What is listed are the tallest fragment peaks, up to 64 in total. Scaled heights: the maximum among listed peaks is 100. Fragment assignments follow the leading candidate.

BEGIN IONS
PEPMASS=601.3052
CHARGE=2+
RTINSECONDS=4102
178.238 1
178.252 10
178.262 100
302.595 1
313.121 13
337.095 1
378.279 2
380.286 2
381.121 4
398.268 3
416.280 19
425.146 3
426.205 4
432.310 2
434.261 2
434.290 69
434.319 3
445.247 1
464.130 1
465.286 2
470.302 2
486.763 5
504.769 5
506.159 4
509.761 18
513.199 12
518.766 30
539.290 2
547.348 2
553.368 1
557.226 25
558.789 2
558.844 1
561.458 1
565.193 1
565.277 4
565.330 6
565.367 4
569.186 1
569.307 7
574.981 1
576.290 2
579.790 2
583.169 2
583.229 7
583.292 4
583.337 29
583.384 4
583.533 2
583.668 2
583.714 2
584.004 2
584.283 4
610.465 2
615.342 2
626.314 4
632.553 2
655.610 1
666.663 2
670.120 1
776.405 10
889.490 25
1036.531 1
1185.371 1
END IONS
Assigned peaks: 313.121 y_2; 426.205 y_3; 445.247 b_8²⁺; 509.761 b_9-H2O²⁺; 518.766 b_9²⁺; 539.290 y_4; 569.307 precursor-CH4SO²⁺; 576.290 b_5; 776.405 b_7; 889.490 b_8; 1036.531 b_9
Interpretation: RQGSFSLLM[+15.9949]F
Match confidence: 99%
Mods: oxidation on M9
Formula: C54H84N14O15S
Error: -0.2 ppm
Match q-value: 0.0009
Precursor neutral mass: 1200.596 Da
Residues whose order the peaks leave open: R1-F5

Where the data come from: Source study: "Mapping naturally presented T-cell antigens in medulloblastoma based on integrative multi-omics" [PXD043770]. The sample was prepared from Homo sapiens. Immunopeptidomics atlas of medulloblastoma: HLA class I and class II peptides were immunoprecipitated from tumors of patients and sequenced by LC-MS/MS to find tumor-associated antigens, compared against a benign immunopeptidome database and integrated with transcriptomic and epigenetic data. Each tumor gives HLA class I and, for some, class II eluates, often with repeated injections. Conditions of this sample: material: brain tumor tissue; clinical group: medulloblastoma; extract: HLA class I immunoprecipitation (W6/32). The samples were not digested with a protease. MS2 spectra: CID, acquired on Orbitrap Fusion Lumos.